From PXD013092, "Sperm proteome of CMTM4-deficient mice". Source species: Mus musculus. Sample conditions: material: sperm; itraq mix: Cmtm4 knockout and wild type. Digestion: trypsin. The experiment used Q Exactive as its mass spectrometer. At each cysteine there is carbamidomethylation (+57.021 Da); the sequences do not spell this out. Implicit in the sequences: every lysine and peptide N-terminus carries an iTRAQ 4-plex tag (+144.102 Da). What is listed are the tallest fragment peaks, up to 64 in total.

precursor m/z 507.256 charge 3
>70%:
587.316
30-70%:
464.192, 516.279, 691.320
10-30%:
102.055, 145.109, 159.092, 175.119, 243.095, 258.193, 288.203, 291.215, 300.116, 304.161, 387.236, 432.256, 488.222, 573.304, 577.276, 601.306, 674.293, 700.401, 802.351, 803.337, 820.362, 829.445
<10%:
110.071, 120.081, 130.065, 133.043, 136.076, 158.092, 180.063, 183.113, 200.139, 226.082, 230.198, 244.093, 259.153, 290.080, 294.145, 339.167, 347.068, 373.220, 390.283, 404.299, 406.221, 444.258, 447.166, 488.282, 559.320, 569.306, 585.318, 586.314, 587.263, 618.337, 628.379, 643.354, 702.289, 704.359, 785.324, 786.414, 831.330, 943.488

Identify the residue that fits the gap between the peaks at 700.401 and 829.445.
With a residue mass of 129.043, glutamate (E) matches the gap of 129.044.

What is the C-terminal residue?
Arginine (R).

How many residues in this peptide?
Residues: 11.

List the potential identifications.
LEEALENLCER
Assignment confidence: high
Alternatives: none

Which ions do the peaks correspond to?
102.055 is imm(E), 133.043 is imm(C(cam)), 145.109 is whole tag, 158.092 is y1-NH3, 175.119 is y1, 226.082 is EN-H2O internal, 230.198 is a1, 244.093 is EN internal, 258.193 is b1, 290.080 is CE internal, 304.161 is y2, 387.236 is b2, 447.166 is y3-NH3, 464.192 is y3, 488.282 is a3, 516.279 is b3, 559.320 is a4, 569.306 is b4-H2O, 577.276 is y4, 587.316 is b4, 674.293 is y5-NH3, 691.320 is y5, 700.401 is b5, 802.351 is y6-H2O, 803.337 is y6-NH3, 820.362 is y6, 829.445 is b6, 943.488 is b7